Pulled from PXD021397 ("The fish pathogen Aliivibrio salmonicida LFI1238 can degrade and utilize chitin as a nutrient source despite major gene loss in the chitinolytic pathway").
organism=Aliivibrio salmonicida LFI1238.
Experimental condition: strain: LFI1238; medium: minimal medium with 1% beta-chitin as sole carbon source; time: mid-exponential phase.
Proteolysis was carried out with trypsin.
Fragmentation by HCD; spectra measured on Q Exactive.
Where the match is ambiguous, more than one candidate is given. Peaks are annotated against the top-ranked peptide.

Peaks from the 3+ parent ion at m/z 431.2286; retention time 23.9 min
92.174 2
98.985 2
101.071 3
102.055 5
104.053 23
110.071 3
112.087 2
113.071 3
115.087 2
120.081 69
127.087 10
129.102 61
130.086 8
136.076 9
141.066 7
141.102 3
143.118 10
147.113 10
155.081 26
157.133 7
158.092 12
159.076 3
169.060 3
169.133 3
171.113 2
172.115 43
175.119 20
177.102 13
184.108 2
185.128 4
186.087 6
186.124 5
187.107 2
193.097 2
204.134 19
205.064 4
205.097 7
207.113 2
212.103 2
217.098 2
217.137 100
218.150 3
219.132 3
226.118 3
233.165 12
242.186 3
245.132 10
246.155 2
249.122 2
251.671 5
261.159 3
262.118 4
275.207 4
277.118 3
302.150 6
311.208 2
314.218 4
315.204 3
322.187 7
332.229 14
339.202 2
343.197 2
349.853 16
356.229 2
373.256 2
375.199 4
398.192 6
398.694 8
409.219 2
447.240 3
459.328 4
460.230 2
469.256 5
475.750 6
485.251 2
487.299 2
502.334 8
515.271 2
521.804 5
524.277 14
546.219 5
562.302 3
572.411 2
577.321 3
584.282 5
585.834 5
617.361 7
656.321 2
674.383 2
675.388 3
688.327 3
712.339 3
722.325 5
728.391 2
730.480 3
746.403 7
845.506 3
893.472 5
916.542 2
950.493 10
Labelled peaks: y(1) +K at 147.113, y(2) +G at 204.134, y(3) +K at 332.229, y(5) +GI at 502.334, y(5)^2+ at 251.671, y(6) +D at 617.361, y(7) +E at 746.403, y(8) +F at 893.472, y(8)^2+ at 447.240, y(9) +G at 950.493, y(9)^2+ at 475.750, y(10)^2+ +P at 524.277, y(10)^3+ at 349.853, b(2) +MI at 245.132, y(1)-H2O at 129.102, y(1)-NH3 at 130.086, y(2)-H2O at 186.124, y(2)-NH3 at 187.107, y(3)-H2O at 314.218, y(3)-NH3 at 315.204, y(7)-H2O at 728.391, y(10)-H2O^2+ at 515.271, a(2) at 217.137, internal PG-CO at 127.087, internal GI-CO at 143.118, internal PG at 155.081, internal GI at 171.113, internal GF-CO at 177.102, internal GF at 205.097, internal IK at 242.186, internal FE-CO at 249.122, internal FE at 277.118, internal PGF at 302.150, internal GIKG at 356.229, internal PGFED at 546.219, imm. E at 102.055, imm. M at 104.053, imm. F at 120.081
Call: MIPGFEDGIKGK - almost certain
Modified residues: none
Molecular formula: C58H94N14O17S
Calculated mass: 1290.6642 Da
Error: -0.2 ppm
Bonds covered: 9 of 11
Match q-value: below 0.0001